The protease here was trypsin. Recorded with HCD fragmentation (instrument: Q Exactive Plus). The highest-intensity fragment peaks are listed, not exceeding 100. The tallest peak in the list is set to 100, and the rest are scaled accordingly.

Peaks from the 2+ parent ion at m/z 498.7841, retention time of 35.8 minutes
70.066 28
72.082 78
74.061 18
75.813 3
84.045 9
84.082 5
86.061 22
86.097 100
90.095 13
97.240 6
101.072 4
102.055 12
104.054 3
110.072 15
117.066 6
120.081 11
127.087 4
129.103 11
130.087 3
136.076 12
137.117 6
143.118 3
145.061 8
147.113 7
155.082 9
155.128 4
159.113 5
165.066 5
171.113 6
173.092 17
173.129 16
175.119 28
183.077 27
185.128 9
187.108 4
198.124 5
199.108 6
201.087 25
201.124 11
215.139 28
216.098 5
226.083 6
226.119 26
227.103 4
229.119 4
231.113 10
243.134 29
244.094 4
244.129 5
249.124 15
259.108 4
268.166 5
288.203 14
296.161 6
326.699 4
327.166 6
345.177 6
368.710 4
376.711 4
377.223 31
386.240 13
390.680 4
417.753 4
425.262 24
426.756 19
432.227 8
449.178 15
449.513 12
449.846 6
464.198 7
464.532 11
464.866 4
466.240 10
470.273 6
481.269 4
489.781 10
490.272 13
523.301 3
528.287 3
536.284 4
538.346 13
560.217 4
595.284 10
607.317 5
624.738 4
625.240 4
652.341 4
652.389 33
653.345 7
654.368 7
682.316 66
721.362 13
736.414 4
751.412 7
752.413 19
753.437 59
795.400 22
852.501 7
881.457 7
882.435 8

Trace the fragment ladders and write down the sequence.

The 2+ precursor ion, m/z 498.7841, has neutral mass 995.554 Da.

y series, C-terminal end first, starting from the mass of water plus a proton (19.018):
y1 175.119: +156.101 = R
y2 288.203: +113.084 = L/I
y3 425.262: +137.059 = H
y4 538.346: +113.084 = L/I
y5 652.389: +114.043 = N
y6 753.437: +101.048 = T
y7 852.501: +99.064 = V
Spacing between the final y ion and MH+: 144.06 = a mass that would fit G + S

Start at 1.007 (a proton) and follow the b series from the N-terminus:
b2 145.061: +144.054 = a mass that would fit G + S
b3 244.129: +99.068 = V
b4 345.177: +101.048 = T

Sequence with mass gaps: (144.054 Da)VTNLHLR. L is written for L/I.

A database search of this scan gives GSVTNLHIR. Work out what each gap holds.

- GS: calculated 144.053, observed 144.054
The peptide's calculated mass is 995.551 Da.

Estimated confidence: high, 99%
Assignments: 72.08 = V immonium, 74.06 = T immonium, 86.10 = L/I immonium, 110.07 = H immonium, 117.07 = a2, 145.06 = b2, 159.11 = internal-SV-CO, 173.13 = internal-VT-CO, 175.12 = y1, 187.11 = internal-SV, 201.12 = internal-VT, 216.10 = internal-TN, 226.12 = b3-H2O, 244.13 = b3, 288.20 = y2, 326.70 = y5²⁺, 327.17 = b4-H2O, 345.18 = b4, 368.71 = y6-NH3²⁺, 377.22 = y6²⁺, 417.75 = y7-H2O²⁺, 425.26 = y3, 426.76 = y7²⁺, 466.24 = internal-TNLH, 470.27 = y8²⁺, 489.78 = parent-H2O²⁺, 490.27 = parent-NH3²⁺, 538.35 = y4, 652.39 = y5, 736.41 = y6-NH3, 753.44 = y6, 852.50 = y7